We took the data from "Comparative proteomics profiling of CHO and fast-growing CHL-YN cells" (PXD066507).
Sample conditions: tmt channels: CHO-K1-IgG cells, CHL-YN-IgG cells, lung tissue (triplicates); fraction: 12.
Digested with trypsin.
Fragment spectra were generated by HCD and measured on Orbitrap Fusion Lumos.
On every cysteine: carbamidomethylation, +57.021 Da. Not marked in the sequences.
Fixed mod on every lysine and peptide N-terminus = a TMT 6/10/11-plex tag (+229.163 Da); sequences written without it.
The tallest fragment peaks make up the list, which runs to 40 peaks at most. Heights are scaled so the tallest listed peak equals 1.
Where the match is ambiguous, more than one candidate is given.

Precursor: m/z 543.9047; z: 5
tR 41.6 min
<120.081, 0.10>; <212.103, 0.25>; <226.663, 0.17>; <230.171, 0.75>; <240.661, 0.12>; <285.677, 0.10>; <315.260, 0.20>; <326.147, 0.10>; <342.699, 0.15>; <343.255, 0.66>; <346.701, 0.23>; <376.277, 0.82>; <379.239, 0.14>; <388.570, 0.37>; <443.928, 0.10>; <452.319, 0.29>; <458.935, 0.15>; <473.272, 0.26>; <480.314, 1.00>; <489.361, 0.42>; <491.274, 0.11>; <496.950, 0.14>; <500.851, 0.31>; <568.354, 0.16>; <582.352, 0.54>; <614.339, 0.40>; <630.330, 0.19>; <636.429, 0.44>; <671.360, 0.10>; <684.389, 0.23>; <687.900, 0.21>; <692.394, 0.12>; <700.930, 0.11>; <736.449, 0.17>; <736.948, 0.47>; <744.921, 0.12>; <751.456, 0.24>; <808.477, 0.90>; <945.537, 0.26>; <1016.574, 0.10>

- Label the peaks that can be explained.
    120.081 F immonium
  212.103 NP internal
  230.171 intact tag
  240.661 b2++
  315.260 a1
  326.147 NPN internal
  343.255 b1
  346.701 b4++
  376.277 y1
  388.570 b6+++
  452.319 a2
  458.935 b8+++
  473.272 y6++
  480.314 b2
  489.361 y2
  496.950 b9+++
  582.352 b6++
  614.339 y9++
  636.429 y3
  671.360 y10++
  684.389 PDKN internal
  687.900 b8++
  692.394 b4
  744.921 b9++
  751.456 y4
  808.477 y5
  945.537 y6
  1016.574 y7

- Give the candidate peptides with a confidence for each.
  LHPDKNPNNPNAHGDFLK [confident]

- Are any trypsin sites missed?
  Missed cleavage count: 1; located after K5.

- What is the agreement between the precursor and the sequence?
  Calculated m/z: 543.9045; error: +0.4 ppm.